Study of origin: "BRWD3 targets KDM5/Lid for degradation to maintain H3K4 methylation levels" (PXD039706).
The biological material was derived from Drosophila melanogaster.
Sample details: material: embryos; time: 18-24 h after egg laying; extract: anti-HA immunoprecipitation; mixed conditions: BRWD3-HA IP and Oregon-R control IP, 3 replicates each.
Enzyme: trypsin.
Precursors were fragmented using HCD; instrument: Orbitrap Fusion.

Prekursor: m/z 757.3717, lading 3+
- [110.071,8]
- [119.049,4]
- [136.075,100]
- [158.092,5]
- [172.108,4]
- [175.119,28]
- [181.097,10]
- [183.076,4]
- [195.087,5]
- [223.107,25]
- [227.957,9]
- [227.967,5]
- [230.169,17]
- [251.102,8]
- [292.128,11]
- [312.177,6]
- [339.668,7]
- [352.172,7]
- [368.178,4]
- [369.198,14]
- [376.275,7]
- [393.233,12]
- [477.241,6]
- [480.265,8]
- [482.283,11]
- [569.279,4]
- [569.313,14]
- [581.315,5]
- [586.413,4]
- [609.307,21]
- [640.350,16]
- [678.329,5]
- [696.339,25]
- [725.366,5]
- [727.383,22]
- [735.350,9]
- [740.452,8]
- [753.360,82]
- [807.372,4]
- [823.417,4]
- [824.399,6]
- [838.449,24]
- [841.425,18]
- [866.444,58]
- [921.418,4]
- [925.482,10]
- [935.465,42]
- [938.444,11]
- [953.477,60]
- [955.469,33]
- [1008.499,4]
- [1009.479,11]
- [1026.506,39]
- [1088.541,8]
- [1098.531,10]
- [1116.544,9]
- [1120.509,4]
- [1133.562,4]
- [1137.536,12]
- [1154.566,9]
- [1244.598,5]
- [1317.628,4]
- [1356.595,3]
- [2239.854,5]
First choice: [+229.1629]-YSESGLSYQANNSASLGHR (0.99)
Calculated mass: 2269.0926 Da | Intensity explained: 89% | Cleavages seen: 18 of 18 | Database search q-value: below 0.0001 | Source protein: RE28271p (Dmel\CG5726, Q7JRH5) | Residues: 391-409 | Order taken from the database: none
Peaks accounted for: 175.12 (y1+) | 312.18 (y2+) | 369.20 (y3+) | 482.28 (y4+) | 569.31 (y5+) | 640.35 (y6+) | 727.38 (y7+) | 841.43 (y8+) | 955.47 (y9+) | 1026.51 (y10+) | 1154.57 (y11+) | 1317.63 (y12+) | 393.23 (b1+) | 480.27 (b2+) | 609.31 (b3+) | 696.34 (b4+) | 753.36 (b5+) | 866.44 (b6+) | 953.48 (b7+) | 1116.54 (b8+) | 1244.60 (b9+) | 158.09 (y1-NH3+) | 352.17 (y3-NH3+) | 823.42 (y8-H2O+) | 824.40 (y8-NH3+) | 938.44 (y9-NH3+) | 1008.50 (y10-H2O+) | 1009.48 (y10-NH3+) | 1137.54 (y11-NH3+) | 678.33 (b4-H2O+) | 735.35 (b5-H2O+) | 935.47 (b7-H2O+) | 1098.53 (b8-H2O+) | 581.32 (a3+) | 725.37 (a5+) | 838.45 (a6+) | 925.48 (a7+) | 1088.54 (a8+) | 195.09 (internal GH) | 223.11 (internal SY-CO) | 251.10 (internal SY) | 292.13 (internal YQ) | 110.07 (imm. H) | 136.08 (imm. Y) | 230.17 (cleaved tag)